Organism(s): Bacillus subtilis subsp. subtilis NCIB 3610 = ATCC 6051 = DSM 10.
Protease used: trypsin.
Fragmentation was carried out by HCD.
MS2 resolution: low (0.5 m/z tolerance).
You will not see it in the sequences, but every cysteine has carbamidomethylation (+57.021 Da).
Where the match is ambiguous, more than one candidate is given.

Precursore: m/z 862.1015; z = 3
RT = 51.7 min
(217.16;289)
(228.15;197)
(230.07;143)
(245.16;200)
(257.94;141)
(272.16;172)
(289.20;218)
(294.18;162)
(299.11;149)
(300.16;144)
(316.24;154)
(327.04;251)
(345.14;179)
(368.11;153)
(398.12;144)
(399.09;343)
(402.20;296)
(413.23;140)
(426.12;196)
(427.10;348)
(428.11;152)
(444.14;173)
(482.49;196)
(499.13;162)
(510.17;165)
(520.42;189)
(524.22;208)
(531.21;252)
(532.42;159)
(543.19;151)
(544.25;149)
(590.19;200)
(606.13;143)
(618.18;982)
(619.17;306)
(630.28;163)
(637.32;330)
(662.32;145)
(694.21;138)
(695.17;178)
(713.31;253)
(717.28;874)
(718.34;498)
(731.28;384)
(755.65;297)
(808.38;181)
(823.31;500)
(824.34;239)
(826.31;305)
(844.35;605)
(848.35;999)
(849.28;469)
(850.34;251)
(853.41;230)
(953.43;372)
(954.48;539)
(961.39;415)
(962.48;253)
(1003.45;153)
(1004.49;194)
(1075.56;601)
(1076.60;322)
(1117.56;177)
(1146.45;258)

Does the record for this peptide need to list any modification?
No, there is none to report.

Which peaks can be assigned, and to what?
289.20 → y2
402.20 → y3
531.21 → y4
618.18 → y5
717.28 → y6
848.35 → y7
961.39 → y8
1075.56 → y9
1146.45 → y10
637.32 → b6
694.21 → b7
823.31 → b8
606.13 → b12^2+
510.17 → a5
619.17 → y5 M+1
718.34 → y6 M+1
824.34 → b8 M+1
849.28 → y7 M+1
962.48 → y8 M+1
1076.60 → y9 M+1

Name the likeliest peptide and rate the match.
GIETHVGEPFSGLNANLMVSEINR
Conf.: secure, 99%
Also possible: none

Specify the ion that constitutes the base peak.
m/z 848.35 is y7: the last 7 residues (MVSEINR), charge 1+.

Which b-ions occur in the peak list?
b6, b7, b8 and b12.

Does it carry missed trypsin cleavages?
The peptide contains none.